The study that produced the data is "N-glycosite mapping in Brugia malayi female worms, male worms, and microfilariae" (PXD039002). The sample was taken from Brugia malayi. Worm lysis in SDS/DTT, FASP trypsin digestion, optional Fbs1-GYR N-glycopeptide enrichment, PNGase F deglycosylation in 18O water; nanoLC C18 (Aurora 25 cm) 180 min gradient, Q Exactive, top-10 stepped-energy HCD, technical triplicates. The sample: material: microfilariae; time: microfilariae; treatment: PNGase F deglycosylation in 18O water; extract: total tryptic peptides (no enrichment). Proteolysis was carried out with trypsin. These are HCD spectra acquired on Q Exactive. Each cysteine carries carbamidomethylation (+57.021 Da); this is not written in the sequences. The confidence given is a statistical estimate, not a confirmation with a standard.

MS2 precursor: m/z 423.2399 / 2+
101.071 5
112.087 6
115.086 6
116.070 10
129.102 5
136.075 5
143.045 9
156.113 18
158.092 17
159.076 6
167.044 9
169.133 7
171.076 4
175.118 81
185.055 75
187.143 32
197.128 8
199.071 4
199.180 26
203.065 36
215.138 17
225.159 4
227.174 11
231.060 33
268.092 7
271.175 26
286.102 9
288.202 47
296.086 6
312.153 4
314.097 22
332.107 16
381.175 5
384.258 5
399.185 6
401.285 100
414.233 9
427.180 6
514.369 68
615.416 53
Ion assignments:
175.12	y1
288.20	y2
401.29	y3
514.37	y4
615.42	y5
231.06	b2
332.11	b3
158.09	y1-NH3
271.18	y2-NH3
384.26	y3-NH3
314.10	b3-H2O
427.18	b4-H2O
203.07	a2
414.23	prec-H2O++
187.14	internal TL-CO
197.13	internal TL-H2O
199.18	internal LI-CO
215.14	internal TL
227.17	internal LI
112.09	immonium R-NH3
Candidates: {"DDTLILR": 0.99}
Calculated monoisotopic mass: 844.4654 Da
Precursor mass error: -0.2 ppm
Cleavages seen: 5 of 6
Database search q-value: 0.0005
Stretches of unproven order: none